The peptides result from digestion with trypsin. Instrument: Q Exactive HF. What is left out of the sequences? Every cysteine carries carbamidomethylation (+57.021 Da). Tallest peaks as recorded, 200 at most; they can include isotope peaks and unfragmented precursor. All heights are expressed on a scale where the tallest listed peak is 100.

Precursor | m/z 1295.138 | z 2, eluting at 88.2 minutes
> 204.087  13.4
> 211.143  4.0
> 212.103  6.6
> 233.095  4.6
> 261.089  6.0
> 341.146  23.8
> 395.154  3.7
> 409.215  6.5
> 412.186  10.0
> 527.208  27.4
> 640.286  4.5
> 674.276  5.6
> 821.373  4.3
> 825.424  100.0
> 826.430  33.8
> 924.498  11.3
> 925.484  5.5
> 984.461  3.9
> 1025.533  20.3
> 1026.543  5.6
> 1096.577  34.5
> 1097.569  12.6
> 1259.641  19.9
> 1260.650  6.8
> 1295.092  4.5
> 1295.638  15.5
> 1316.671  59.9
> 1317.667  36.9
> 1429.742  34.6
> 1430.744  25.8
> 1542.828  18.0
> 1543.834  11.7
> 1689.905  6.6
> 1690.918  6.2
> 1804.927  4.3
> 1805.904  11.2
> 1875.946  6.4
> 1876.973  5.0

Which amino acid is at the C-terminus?
Arginine (R)

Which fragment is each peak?
ion	m/z
y7	825.424
y12	1316.671
y12+i	1317.667
y13	1429.742
y10	1096.577
y7+i	826.430
int. PNEAD	527.208
y13+i	1430.744
int. PNE	341.146
y9	1025.533
y11	1259.641
y14	1542.828
y14+i	1543.834
y8	924.498
y11+i	1260.650
y15	1689.905
int. PN	212.103
y3	409.215
y17	1875.946
y15+i	1690.918
b2	261.089
int. PNEADF	674.276
y9+i	1026.543
a2	233.095
y16	1804.927
int. LP	211.143

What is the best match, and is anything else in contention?
#1 EMLPNEADFLLGYATVPGYVSFR	secure

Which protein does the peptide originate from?
Caspase-8 (DPMN_182807, A0A9D4DGD4), residues 204 to 226.

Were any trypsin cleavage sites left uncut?
Missed cleavages: none.

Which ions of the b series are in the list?
b2.

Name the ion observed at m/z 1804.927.
You are looking at y16 at m/z 1804.927, which corresponds to the last 16 residues (DFLLGYATVPGYVSFR), charge 1+.